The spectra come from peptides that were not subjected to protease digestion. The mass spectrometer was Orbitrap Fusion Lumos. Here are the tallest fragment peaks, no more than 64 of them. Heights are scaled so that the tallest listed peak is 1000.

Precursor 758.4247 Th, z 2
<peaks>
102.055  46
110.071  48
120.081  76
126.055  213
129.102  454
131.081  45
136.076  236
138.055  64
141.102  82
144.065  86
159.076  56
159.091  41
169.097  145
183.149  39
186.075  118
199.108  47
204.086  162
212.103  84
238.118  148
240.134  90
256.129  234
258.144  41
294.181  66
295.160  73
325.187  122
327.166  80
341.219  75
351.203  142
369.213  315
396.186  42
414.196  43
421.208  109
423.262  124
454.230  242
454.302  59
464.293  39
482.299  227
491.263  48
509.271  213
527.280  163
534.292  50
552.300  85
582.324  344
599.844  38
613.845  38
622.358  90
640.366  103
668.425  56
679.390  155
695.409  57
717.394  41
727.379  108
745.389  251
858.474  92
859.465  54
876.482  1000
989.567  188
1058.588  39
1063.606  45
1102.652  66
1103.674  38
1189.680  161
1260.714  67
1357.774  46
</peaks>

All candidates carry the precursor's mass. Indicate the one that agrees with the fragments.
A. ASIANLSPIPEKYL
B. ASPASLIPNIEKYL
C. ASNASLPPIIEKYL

B fits best.

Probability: 99%
Ion assignments:
y7: 876.482
PNIEK internal: 582.324
PASL internal: 369.213
PNIEKY internal: 745.389
PNIE internal: 454.230
immonium Y: 136.076
b3: 256.129
PASLI internal: 482.299
b6-H2O: 509.271
y8: 989.567
b6: 527.280
y10: 1189.680
y12^2+: 679.390
b3-H2O: 238.118
PA internal: 169.097
y3: 423.262
IPN internal: 325.187
EKY internal: 421.208
b7: 640.366
y7-H2O: 858.474
b7-H2O: 622.358
EK-H2O internal: 240.134
y4: 552.300
PN internal: 212.103
PA-CO internal: 141.102
b4: 327.166
y2: 295.160
y11: 1260.714
y9: 1102.652
b2: 159.076
y7-NH3: 859.465
y4-H2O: 534.292
y12: 1357.774
immonium E: 102.055
a2: 131.081
b5: 414.196
b5-H2O: 396.186
EK internal: 258.144